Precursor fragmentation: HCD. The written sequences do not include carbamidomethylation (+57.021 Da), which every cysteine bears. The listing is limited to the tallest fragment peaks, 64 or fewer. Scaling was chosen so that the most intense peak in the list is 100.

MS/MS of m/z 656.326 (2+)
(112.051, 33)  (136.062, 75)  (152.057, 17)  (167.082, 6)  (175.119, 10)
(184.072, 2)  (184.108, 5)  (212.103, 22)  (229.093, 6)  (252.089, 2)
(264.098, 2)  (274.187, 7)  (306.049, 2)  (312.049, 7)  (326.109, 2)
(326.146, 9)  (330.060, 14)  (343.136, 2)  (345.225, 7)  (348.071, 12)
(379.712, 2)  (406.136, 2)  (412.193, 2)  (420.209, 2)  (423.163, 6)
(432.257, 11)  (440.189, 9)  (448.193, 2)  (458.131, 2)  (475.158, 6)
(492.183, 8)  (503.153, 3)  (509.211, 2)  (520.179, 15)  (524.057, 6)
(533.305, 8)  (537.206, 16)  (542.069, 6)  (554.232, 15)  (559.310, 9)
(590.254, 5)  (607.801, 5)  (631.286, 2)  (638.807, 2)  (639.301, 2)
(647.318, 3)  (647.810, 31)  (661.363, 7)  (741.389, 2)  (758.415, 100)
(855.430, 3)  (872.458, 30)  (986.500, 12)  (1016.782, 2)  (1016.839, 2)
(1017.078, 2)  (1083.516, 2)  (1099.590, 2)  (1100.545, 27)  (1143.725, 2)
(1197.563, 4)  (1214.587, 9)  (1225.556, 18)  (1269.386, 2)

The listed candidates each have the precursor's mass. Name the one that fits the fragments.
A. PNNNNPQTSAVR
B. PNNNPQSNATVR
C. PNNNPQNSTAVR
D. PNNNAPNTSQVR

Chosen: A (PNNNNPQTSAVR). The counts of b and y ions that match are 17 for A, 10 for B, 12 for C and 10 for D.

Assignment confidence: 0.99
Peak identities: 175.119 (y(1)) | 184.108 (a(2)) | 212.103 (b(2)) | 229.093 (internal NN) | 274.187 (y(2)) | 326.146 (b(3)) | 343.136 (internal NNN) | 345.225 (y(3)) | 379.712 (y(7)(2+)) | 412.193 (a(4)) | 423.163 (b(4)-NH3) | 432.257 (y(4)) | 440.189 (b(4)) | 533.305 (y(5)) | 537.206 (b(5)-NH3) | 554.232 (b(5)) | 607.801 (y(11)(2+)) | 647.318 (p-H2O(2+)) | 647.810 (p-NH3(2+)) | 661.363 (y(6)) | 741.389 (y(7)-NH3) | 758.415 (y(7)) | 855.430 (y(8)-NH3) | 872.458 (y(8)) | 986.500 (y(9)) | 1083.516 (y(10)-NH3) | 1100.545 (y(10)) | 1197.563 (y(11)-NH3) | 1214.587 (y(11))